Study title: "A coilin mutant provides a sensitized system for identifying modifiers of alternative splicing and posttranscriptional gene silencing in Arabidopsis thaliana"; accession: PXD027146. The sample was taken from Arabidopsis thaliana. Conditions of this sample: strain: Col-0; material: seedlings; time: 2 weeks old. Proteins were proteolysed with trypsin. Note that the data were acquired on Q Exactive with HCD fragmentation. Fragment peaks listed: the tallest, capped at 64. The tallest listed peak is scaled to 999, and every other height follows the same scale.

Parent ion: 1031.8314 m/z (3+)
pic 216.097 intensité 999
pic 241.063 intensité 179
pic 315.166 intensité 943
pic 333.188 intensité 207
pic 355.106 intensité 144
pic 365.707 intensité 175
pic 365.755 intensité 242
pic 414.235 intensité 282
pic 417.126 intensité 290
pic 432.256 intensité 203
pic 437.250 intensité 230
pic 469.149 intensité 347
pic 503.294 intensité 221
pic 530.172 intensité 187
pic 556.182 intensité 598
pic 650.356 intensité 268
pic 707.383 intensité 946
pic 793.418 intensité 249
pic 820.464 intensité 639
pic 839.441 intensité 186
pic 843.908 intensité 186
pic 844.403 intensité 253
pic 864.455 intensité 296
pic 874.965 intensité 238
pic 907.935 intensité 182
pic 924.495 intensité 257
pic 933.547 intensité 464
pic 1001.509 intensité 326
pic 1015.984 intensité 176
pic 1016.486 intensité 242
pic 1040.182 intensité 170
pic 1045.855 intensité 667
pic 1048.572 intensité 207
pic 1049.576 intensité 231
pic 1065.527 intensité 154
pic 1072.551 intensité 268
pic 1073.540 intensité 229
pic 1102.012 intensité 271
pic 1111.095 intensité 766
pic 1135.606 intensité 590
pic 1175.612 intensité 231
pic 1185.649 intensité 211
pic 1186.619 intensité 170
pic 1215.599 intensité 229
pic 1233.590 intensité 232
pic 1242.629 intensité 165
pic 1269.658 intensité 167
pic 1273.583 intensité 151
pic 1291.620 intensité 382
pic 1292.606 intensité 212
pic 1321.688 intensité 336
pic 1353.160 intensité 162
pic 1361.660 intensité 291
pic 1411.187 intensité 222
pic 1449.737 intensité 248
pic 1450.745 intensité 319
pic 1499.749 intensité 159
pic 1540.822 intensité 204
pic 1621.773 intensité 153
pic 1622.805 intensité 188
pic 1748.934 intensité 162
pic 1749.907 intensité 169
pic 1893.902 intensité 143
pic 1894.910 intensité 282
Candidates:
1. C(+39.99)PGGNSSTEPYIVAHNQLLAHAAAVDVYR (confidence 70%)
Ion assignments:
241.06  b2
355.11  b4
437.25  y3
469.15  b5
556.18  b6
793.42  y7
839.44  y15^2+
864.46  y8
874.97  y16^2+
924.50  y17^2+
1001.51  y9
1072.55  y10
1111.10  y20^2+
1175.61  y21^2+
1269.66  y23^2+
1540.82  y14